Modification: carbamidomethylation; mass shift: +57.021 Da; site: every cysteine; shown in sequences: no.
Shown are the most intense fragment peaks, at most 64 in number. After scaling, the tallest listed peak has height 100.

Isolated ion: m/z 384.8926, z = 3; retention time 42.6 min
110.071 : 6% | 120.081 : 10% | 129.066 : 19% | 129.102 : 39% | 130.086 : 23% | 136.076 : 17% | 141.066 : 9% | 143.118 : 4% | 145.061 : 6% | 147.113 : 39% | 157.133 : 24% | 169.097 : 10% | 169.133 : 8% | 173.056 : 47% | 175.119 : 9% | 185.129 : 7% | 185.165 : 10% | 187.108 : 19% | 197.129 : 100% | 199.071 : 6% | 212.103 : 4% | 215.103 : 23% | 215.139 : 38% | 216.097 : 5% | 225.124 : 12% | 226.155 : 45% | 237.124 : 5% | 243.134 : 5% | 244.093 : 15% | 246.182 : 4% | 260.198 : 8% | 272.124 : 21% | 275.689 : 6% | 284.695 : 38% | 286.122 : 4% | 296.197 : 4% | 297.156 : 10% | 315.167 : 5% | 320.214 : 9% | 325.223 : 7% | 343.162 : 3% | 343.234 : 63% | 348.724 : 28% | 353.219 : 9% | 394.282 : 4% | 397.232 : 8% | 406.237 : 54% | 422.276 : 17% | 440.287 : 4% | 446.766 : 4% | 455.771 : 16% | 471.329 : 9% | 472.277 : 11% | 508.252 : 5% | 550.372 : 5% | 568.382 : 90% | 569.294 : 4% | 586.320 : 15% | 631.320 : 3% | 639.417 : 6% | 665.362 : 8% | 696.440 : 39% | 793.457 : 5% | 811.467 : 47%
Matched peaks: 147.11 y1 +K, 246.18 y2 +V, 343.23 y3 +P, 471.33 y4 +K, 568.38 y5 +P, 284.70 y5 2+, 639.42 y6 +A, 320.21 y6 2+, 696.44 y7 +G, 348.72 y7 2+, 811.47 y8 +D, 406.24 y8 2+, 455.77 y9 2+ +V, 243.13 b2 +EL, 129.10 y1-H2O, 130.09 y1-NH3, 325.22 y3-H2O, 793.46 y8-H2O, 397.23 y8-H2O 2+, 446.77 y9-H2O 2+, 225.12 b2-H2O, 215.14 a2, 129.07 internal GA, 145.06 internal DG-CO, 169.10 internal AP, 169.13 internal PV-CO, 173.06 internal DG, 187.11 internal VD-CO, 197.13 internal PV, 215.10 internal VD, 226.16 internal PK, 244.09 internal DGA, 272.12 internal VDG, 343.16 internal VDGA, 422.28 internal PKPV
Likeliest peptide: ELVDGAPKPVK - firm
Mods: none; Intensity explained: 81%; Precursor neutral mass: 1151.656 Da; Order not shown by the fragments: E1-L2

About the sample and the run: Enzyme used for proteolysis: trypsin. The measurements used Orbitrap Exploris 480 as the mass spectrometer and HCD for fragmentation.